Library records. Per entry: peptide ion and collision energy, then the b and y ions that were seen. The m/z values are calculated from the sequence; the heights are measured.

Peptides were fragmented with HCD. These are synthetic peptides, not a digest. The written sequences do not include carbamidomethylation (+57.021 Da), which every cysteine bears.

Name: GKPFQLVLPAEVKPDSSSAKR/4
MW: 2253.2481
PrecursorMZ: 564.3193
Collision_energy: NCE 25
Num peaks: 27
175.119 2 y1
186.124 18 b2
283.176 1 b3
318.177 3 y6^2
336.197 2 b6^2
358.868 1 y10^3
385.732 5 b7^2
424.217 3 y8^2
442.274 2 b8^2
457.912 60 y13^3
488.265 1 y9^2
495.607 11 y14^3
537.799 3 y10^2
558.303 13 b5
602.320 6 y11^2
635.347 2 y6
637.839 9 y12^2
671.388 8 b6
686.365 100 y13^2
690.385 15 y19^3
742.907 16 y14^2
770.456 16 b7
792.441 3 y15^2
847.427 5 y8
848.983 2 y16^2
883.540 11 b8
975.522 2 y9

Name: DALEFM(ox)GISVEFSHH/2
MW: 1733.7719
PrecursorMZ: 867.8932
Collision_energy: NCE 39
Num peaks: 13
156.077 100 y1
187.071 73 b2
293.136 36 y2
300.155 48 b3
380.168 31 y3
429.198 20 b4
527.236 27 y4
576.266 5 b5
656.279 21 y5
755.347 9 y6
842.379 28 y7
955.463 6 y8
1012.485 17 y9

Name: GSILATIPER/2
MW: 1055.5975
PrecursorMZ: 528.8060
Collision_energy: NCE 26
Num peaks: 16
145.061 1 b2
175.119 3 y1
258.145 24 b3
304.162 1 y2
371.229 16 b4
400.237 3 y7^2
401.214 35 y3
442.266 8 b5
456.779 3 y8^2
514.298 19 y4
543.314 3 b6
615.346 72 y5
656.398 1 b7
686.383 100 y6
799.467 51 y7
912.551 2 y8

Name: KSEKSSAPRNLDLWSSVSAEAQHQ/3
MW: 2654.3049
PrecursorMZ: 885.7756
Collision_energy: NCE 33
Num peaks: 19
147.076 64 y1
173.092 4 b3^2
216.134 8 b2
237.140 3 b4^2
284.135 100 y2
345.177 13 b3
412.194 4 y3
473.272 8 b4
483.231 10 y4
486.267 2 b9^2
612.274 5 y5
657.344 14 b12^2
683.311 6 y6
713.886 11 b13^2
718.373 5 b7
770.343 10 y7
806.926 7 b14^2
850.442 7 b15^2
893.958 4 b16^2

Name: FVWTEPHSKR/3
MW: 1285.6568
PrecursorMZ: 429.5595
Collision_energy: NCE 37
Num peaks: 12
175.119 38 y1
247.144 5 b2
264.156 16 y4^2
303.214 7 y2
312.682 30 y5^2
390.246 25 y3
427.728 4 y7^2
520.767 3 y8^2
527.305 18 y4
624.358 100 y5
753.400 24 y6
854.448 36 y7

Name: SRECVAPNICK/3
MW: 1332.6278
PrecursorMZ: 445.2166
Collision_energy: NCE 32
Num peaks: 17
147.113 10 y1
244.140 5 b2
267.110 12 b4^2
307.143 51 y2
316.165 36 y5^2
351.684 2 y6^2
352.163 1 b6^2
373.183 13 b3
420.228 21 y3
514.253 1 b9^2
533.214 87 b4
534.270 16 y4
631.323 100 y5
632.282 60 b5
702.360 9 y6
703.319 19 b6
914.415 1 b8